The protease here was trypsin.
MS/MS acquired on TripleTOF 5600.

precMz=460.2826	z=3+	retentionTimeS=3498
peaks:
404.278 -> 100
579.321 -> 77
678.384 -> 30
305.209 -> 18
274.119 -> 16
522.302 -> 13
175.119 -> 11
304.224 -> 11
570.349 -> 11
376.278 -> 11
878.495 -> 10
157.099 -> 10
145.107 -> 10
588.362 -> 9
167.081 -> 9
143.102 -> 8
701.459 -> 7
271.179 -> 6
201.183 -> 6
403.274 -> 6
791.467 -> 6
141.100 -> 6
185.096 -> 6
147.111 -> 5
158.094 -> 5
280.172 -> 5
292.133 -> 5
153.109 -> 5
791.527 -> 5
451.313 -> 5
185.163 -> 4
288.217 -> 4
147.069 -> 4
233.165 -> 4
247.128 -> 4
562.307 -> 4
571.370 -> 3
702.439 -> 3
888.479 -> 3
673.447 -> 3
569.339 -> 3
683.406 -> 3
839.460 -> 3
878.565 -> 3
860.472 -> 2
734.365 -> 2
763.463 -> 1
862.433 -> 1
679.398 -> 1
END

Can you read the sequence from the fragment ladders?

Neutral mass 1377.826 Da (precursor m/z 460.2826, 3+).

Stepping through the y ions from the C-terminus, beginning from water plus a proton (19.018):
y1 175.119: +156.101 = R
y? 522.302: +347.183 = a gap (residues unknown)
y? 579.321: +57.019 = G
y? 678.384: +99.063 = V
y? 791.467: +113.083 = L/I
y? 878.495: +87.028 = S
Last y ion to MH+: 500.34 = a gap, perhaps P + V, after taking off the terminal +304.21

Stepping through the b ions from the N-terminus, beginning from a proton (1.007):
b1 404.278: +403.271 = V with the terminal +304.21
b3 588.362: +184.084 = a gap, perhaps P + S
b4 701.459: +113.097 = L/I

Joining the ladders at b 404.278 and y 878.495: 97.07 = P

These singly charged ions give only part of the sequence: (+304.21)-VPSLVG[347.183]R. L stands for leucine or isoleucine, which have the same mass.

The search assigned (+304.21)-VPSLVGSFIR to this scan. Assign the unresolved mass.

- SFI: calculated 347.185, observed 347.183
Its calculated mass is 1377.829 Da, and the precursor gives 1377.826.

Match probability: 99%
Peaks accounted for:
158.094 y1-NH3+
175.119 y1+
271.179 y2-NH3+
305.209 whole tag
376.278 a1+
404.278 b1+
522.302 y4+
562.307 y5-NH3+
570.349 b3-H2O+
579.321 y5+
588.362 b3+
673.447 a4+
678.384 y6+
701.459 b4+
791.467 y7+
878.495 y8+